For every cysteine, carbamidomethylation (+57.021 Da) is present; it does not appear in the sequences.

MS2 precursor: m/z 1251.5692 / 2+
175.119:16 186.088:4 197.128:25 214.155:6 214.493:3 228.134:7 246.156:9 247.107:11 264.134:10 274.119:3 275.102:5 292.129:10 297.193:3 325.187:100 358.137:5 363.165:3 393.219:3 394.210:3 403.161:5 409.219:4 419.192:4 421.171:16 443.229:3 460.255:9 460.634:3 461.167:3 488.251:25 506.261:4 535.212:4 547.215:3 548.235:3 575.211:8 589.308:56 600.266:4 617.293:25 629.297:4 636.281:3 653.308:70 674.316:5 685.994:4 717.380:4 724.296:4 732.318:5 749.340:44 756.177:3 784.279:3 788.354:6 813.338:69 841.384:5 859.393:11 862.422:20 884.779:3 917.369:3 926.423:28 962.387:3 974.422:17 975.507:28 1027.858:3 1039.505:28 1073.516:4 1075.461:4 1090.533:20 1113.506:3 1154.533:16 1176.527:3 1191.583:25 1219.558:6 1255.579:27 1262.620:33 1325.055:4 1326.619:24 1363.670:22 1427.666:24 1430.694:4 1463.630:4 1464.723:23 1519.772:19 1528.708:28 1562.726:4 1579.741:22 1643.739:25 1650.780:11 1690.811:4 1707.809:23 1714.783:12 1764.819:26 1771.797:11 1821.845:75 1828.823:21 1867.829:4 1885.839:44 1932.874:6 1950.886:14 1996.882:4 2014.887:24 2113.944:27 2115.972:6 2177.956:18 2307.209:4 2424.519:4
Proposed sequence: PVQYEGGGADTTATDIICPM(ox)YAR
Reliability: 0.80
Next best: PVQYEGGGADTTATDIICP(ox)MYAR (prob. 0.15)
These differ only in where the modification sits.
Protein match: Beta-galactosidase (lacZ, P00722); Measured neutral mass: 2501.124 Da
Fragment ions under the best match: y1 175.119, y2 246.156, y3 409.219, y5 653.308, y6 813.338, y7 926.423, y8 1039.505, y9 1154.533, y10 1255.579, y11 1326.619, y12 1427.666, y13 1528.708, y14 1643.739, y15 1714.783, y16 1771.797, y17 1828.823, y18 1885.839, y19 2014.887, y20 2177.956, b2 197.128, b3 325.187, b4 488.251, b5 617.293, b6 674.316, b8 788.354, b9 859.393, b10 974.422, b11 1075.461, b12 1176.527, b15 1463.630, y5-CH4SO 589.308, y5-NH3 636.281, y6-CH4SO 749.340, y7-CH4SO 862.422, y8-CH4SO 975.507, y9-CH4SO 1090.533, y10-CH4SO 1191.583, y11-CH4SO 1262.620, y12-CH4SO 1363.670, y13-CH4SO 1464.723, y14-CH4SO 1579.741, y15-CH4SO 1650.780, y16-CH4SO 1707.809, y17-CH4SO 1764.819, y18-CH4SO 1821.845, y18-H2O 1867.829, y19-CH4SO 1950.886, y19-H2O 1996.882, y20-CH4SO 2113.944, b5-NH3 600.266, b9-H2O 841.384, a3 297.193, a4 460.255, int. GGA 186.088, int. VQ 228.134, int. QY-CO 264.134, int. QY 292.129, int. QYE-H2O 403.161, int. QYE 421.171

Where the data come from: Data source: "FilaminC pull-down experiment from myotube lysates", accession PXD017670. Species listed for the study: Homo sapiens and Mus musculus. Cleaved with trypsin. The mass spectrometer was Q Exactive. These are deconvoluted peaks, so an ion of higher charge, the precursor included, can appear at its 1+ m/z.